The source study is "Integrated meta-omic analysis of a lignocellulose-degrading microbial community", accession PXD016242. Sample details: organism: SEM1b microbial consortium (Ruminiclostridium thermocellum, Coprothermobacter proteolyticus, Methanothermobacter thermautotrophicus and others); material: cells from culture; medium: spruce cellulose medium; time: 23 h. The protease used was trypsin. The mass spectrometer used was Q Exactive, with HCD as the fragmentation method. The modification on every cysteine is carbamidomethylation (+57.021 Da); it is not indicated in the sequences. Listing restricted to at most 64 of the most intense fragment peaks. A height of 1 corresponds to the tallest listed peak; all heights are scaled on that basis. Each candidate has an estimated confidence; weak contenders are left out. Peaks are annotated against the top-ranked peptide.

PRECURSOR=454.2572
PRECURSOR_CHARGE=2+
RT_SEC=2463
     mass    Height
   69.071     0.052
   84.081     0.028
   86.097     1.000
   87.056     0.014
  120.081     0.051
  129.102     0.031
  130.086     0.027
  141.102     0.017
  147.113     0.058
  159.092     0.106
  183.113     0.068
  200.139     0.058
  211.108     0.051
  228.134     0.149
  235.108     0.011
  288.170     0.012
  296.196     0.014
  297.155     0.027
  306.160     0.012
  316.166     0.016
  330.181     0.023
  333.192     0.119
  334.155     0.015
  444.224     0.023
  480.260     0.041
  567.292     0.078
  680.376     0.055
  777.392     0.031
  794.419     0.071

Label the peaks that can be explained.
84.081 = immonium K-NH3; 86.097 = immonium L/I; 87.056 = immonium N; 120.081 = immonium F; 129.102 = y1-H2O+; 130.086 = y1-NH3+; 147.113 = y1+; 159.092 = immonium W; 200.139 = a2+; 211.108 = b2-NH3+; 228.134 = b2+; 235.108 = int SF; 306.160 = int FW-CO; 316.166 = y2-NH3+; 333.192 = y2+; 334.155 = int FW; 480.260 = y3+; 567.292 = y4+; 680.376 = y5+; 777.392 = y6-NH3+; 794.419 = y6+

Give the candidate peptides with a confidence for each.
{"INISFWK": 0.95}

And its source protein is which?
Flagellar hook protein FlgE (Cthe_0474, A3DCN3, Acetivibrio thermocellus), residues 227 to 233 (shared; other genes: 1).

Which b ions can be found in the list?
b2.

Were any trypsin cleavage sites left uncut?
Count: 0.